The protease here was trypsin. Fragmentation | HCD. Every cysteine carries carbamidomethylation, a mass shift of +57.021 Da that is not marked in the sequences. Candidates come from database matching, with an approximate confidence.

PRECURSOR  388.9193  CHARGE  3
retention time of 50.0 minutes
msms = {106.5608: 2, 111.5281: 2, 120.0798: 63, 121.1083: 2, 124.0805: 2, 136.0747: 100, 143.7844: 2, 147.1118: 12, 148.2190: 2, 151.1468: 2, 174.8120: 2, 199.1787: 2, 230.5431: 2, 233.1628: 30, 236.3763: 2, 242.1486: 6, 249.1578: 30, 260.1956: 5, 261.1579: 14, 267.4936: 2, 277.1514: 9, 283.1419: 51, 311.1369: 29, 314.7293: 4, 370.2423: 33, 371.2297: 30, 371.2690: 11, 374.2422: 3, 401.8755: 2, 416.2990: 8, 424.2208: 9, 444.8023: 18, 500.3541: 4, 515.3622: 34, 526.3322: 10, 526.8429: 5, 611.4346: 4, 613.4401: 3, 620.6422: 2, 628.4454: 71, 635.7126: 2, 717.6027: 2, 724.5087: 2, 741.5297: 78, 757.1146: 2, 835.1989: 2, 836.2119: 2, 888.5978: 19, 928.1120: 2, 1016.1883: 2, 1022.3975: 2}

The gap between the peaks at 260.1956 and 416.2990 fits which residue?
The gap equals 156.1034 and corresponds to arginine (R), which has a residue mass of 156.1011.

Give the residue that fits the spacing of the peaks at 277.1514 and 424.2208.
Observed 147.0694, residue mass 147.0684, matched to phenylalanine (F).

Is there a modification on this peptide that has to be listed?
Nope.

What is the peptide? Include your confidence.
{"IYFLLVRIK": "99%"}

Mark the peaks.
m/z 120.0798: imm(F)
m/z 136.0747: imm(Y)
m/z 147.1118: y1+
m/z 233.1628: internal FL-CO
m/z 249.1578: a2+
m/z 260.1956: y2+
m/z 261.1579: internal FL
m/z 277.1514: b2+
m/z 283.1419: internal YF-CO
m/z 311.1369: internal YF
m/z 314.7293: y5++
m/z 371.2690: y6++
m/z 374.2422: internal FLL
m/z 416.2990: y3+
m/z 424.2208: b3+
m/z 444.8023: y7++
m/z 515.3622: y4+
m/z 526.3322: y8++
m/z 628.4454: y5+
m/z 724.5087: y6-NH3+
m/z 741.5297: y6+
m/z 888.5978: y7+

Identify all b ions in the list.
b2 and b3.

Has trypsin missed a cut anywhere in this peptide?
1 missed, following R7.

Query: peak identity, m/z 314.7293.
Peak m/z 314.7293 -> y5++: the last 5 residues (LVRIK), charge 2+.